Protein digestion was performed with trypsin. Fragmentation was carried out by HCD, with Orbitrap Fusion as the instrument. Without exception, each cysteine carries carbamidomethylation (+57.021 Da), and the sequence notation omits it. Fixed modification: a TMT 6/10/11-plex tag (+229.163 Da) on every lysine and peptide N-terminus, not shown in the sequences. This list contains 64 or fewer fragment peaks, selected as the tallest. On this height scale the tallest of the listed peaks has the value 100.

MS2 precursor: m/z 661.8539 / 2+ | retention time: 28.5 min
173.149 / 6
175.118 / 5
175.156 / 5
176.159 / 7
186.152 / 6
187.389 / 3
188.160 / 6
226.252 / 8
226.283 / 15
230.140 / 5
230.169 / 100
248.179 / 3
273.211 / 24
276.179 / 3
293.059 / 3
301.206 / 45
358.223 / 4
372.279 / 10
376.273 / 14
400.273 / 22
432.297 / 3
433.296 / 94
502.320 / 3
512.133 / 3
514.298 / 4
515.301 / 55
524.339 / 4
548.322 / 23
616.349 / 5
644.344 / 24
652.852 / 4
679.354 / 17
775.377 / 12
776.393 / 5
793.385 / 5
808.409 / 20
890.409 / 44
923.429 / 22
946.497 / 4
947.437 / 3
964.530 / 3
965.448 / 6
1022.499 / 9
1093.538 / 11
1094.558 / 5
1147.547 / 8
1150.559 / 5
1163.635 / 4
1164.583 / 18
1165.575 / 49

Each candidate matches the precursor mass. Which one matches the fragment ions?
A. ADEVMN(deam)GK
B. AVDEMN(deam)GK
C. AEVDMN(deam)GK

B: AVDEMN(deam)GK. b and y ions with a match: 10 for A, 14 for B and 10 for C.

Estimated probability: 0.99
Ion assignments: [(376.273, "y1+"), (433.296, "y2+"), (548.322, "y3+"), (679.354, "y4+"), (808.409, "y5+"), (923.429, "y6+"), (1022.499, "y7+"), (301.206, "b1+"), (400.273, "b2+"), (515.301, "b3+"), (644.344, "b4+"), (775.377, "b5+"), (890.409, "b6+"), (947.437, "b7+"), (273.211, "a1+"), (372.279, "a2+"), (616.349, "a4+"), (652.852, "p-H2O++"), (230.169, "intact tag")]